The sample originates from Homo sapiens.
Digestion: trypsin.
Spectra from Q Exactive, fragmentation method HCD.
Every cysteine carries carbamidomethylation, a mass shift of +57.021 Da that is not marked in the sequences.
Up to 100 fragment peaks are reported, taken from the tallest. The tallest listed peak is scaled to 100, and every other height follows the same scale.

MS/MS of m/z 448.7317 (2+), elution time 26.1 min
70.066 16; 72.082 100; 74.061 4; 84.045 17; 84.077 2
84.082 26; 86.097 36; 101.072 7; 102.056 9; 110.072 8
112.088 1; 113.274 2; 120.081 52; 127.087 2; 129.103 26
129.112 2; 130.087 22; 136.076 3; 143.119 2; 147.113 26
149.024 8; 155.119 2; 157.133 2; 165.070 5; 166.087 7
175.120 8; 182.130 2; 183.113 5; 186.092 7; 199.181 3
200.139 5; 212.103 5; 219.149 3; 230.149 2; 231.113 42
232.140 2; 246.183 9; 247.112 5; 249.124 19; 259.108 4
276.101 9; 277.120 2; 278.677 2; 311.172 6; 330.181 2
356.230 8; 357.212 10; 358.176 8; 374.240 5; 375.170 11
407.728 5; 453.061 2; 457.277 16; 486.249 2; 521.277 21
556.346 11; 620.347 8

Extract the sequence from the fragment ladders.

The precursor at m/z 448.7317, charge 2+, has a neutral mass of 895.449 Da.

From a start of water plus a proton (19.018), the y ions read from the C-terminal end:
y1 147.113: +128.095 = K
y2 246.183: +99.070 = V
y3 374.240: +128.057 = Q
y4 521.277: +147.037 = M(+15.99)
y5 620.347: +99.070 = V
MH+ - last y ion: 276.11 = tentatively E + F, order unknown

Result: {276.11}VM(+15.99)QVK, incomplete where a mass is shown.

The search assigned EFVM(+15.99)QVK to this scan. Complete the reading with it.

Gap 276.11 -> EF (276.111)
Total: 895.447 Da calculated, 895.449 Da from the precursor.

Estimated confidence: high
Peak assignments:
V immonium	72.082
F immonium	120.081
y1-H2O+	129.103
K-NH3 immonium	84.082
y1+	147.113
y1-NH3+	130.087
y4+	521.277
a2+	249.124
E-H2O immonium	84.045
y4-CH4SO+	457.277
y5-CH4SO+	556.346
internal VM(+15.99)Q	375.170
y3-NH3+	357.212
y2+	246.183
internal M(+15.99)Q	276.101
a1+	102.056
y5+	620.347
b3-H2O+	358.176
y3-H2O+	356.230
Q immonium	101.072
y3+	374.240
internal VM(+15.99)	247.112
b2-H2O+	259.108
b2+	277.120